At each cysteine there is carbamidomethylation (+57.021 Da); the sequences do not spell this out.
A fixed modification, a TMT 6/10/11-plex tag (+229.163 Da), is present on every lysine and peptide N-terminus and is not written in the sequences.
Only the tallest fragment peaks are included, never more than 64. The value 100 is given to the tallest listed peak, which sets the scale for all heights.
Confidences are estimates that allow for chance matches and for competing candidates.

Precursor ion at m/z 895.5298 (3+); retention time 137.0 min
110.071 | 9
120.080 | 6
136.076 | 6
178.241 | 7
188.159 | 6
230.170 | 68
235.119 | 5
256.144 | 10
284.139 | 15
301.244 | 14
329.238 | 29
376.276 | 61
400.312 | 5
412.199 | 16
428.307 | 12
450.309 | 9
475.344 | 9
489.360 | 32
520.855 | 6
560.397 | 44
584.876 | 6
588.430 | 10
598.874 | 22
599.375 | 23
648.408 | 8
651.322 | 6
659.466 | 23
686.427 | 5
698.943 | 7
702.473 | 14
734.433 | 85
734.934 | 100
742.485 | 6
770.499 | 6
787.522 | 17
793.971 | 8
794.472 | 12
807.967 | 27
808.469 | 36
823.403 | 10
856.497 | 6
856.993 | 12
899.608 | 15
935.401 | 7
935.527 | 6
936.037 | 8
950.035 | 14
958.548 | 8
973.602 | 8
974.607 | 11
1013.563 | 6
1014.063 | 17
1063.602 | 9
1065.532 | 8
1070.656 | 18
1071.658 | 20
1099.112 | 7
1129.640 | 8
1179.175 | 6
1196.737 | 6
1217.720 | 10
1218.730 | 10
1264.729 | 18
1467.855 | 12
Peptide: VVGGKPAEVGDFPWQVAIK, 0.99
Precursor error: +0.2 ppm
Share of listed intensity explained: 76%
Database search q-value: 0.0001
From protein: Acrosin (CFI, A0ABI7ZBP8)
Location: 376-394
Neutral mass: 2683.568 Da
Stretches of unproven order: G3-K5, P6-E8, G10-D11
Matched peaks: 376.276 [y1 +K] | 489.360 [y2 +I] | 560.397 [y3 +A] | 659.466 [y4 +V] | 787.522 [y5 +Q] | 973.602 [y6 +W] | 1070.656 [y7 +P] | 1217.720 [y8 +F] | 329.238 [b1 +V] | 428.307 [b2 +V] | 899.608 [b5 +GGK] | 450.309 [b5²⁺] | 1196.737 [b8 +PAE] | 598.874 [b8²⁺] | 648.408 [b9²⁺ +V] | 1467.855 [b11 +GD] | 734.433 [b11²⁺] | 807.967 [b12²⁺ +F] | 856.497 [b13²⁺ +P] | 1013.563 [b15²⁺ +WQ] | 770.499 [y5-NH3] | 1063.602 [y15-NH3²⁺] | 301.244 [a1] | 400.312 [a2] | 256.144 [int(PW-CO)] | 284.139 [int(PW)] | 412.199 [int(PWQ)] | 120.080 [F immonium] | 230.170 [cleaved tag] | 599.375 [b8²⁺ iso1] | 734.934 [b11²⁺ iso1] | 808.469 [b12²⁺ iso1] | 856.993 [b13²⁺ iso1] | 1071.658 [y7 iso1] | 1218.730 [y8 iso1]

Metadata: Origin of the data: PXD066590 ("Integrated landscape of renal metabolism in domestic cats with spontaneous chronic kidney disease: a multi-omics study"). Species sampled: Felis catus. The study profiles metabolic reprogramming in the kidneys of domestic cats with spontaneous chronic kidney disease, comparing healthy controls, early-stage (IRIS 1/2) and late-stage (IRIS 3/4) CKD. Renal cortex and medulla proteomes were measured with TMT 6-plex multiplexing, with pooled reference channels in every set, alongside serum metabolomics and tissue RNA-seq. The sample: material: kidney medulla. Enzyme used for proteolysis: trypsin. The measurements were made on Orbitrap Fusion Lumos.